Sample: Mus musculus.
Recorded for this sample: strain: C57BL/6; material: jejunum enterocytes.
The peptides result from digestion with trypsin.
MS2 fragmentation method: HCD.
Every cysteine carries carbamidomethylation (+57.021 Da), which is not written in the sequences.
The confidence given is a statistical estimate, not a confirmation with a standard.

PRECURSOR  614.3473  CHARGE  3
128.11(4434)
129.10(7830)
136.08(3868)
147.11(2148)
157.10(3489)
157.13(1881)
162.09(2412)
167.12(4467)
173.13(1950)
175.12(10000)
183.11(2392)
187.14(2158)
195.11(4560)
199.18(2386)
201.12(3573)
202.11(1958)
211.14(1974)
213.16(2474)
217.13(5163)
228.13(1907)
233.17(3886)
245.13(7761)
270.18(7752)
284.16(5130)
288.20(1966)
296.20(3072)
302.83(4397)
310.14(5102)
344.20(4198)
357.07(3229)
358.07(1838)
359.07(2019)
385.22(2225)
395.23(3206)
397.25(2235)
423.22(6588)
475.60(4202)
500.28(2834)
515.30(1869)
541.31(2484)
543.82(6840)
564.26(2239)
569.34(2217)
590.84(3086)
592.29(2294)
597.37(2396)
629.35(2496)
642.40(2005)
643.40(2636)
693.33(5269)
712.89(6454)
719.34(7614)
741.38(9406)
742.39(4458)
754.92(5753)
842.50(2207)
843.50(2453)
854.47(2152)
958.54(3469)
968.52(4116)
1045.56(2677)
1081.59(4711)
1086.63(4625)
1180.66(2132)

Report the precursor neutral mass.
1840.020 Da. Working: subtract the proton mass 1.00728 from the m/z, then multiply by 3.

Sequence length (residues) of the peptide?
Its length is 16 residues.

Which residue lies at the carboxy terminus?
It is arginine (R).

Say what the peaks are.
175.12 (y1 +R); 515.30 (y4 +KPD); 741.38 (y6 +PE); 854.47 (y7 +L); 968.52 (y8 +N); 1081.59 (y9 +L); 541.31 (y9²⁺); 1180.66 (y10 +V); 590.84 (y10²⁺); 712.89 (y12²⁺ +PF); 157.10 (b2 +GV); 270.18 (b3 +L); 129.10 (a2); 344.20 (PFV internal)

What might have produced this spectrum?
GVLFPFVLNLPEKPDR (near certain)

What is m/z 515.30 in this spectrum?
At m/z 515.30 the ion is y4, which denotes the last 4 residues (KPDR), charge 1+.